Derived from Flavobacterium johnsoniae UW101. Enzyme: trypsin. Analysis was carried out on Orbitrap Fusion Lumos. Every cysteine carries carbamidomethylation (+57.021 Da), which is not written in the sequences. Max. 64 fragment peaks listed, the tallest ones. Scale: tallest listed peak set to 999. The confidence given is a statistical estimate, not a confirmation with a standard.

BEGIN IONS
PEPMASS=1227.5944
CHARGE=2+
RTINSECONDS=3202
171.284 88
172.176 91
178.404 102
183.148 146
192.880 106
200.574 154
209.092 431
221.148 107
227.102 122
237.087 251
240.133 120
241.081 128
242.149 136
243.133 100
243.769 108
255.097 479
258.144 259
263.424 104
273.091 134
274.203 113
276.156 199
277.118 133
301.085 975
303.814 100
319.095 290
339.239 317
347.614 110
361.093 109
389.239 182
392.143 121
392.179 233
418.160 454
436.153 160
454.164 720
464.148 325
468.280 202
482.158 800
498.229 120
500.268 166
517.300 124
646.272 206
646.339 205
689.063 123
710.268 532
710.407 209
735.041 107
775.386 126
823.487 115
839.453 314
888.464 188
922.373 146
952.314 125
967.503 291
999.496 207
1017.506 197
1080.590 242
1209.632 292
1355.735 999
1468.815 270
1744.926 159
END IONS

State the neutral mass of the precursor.
2453.174 Da, where the mass equals 2 times (m/z − 1.00728).

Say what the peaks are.
276.156 -> y2; 389.239 -> y3; 517.300 -> y4; 646.339 -> y5; 775.386 -> y6; 888.464 -> y7; 1017.506 -> y8; 1355.735 -> y11; 1468.815 -> y12; 1744.926 -> y14; 319.095 -> b2; 482.158 -> b3; 710.268 -> b5; 258.144 -> y2-H2O; 500.268 -> y4-NH3; 999.496 -> y8-H2O; 255.097 -> b2-CH4SO; 301.085 -> b2-H2O; 418.160 -> b3-CH4SO; 464.148 -> b3-H2O; 646.272 -> b5-CH4SO; 454.164 -> a3; 242.149 -> QL internal; 243.133 -> EL internal; 277.118 -> FE internal; 339.239 -> PIK internal; 392.143 -> DFE internal; 392.179 -> YLD internal; 468.280 -> PIKE internal; 710.407 -> PIKELE internal

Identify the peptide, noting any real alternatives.
[Acetyl]-M[Oxidation]EYLDFELPIKELEEQLEK [near certain, 99%]

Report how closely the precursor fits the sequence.
Referenced to the computed m/z of 1227.6035, the error is -7.4 ppm.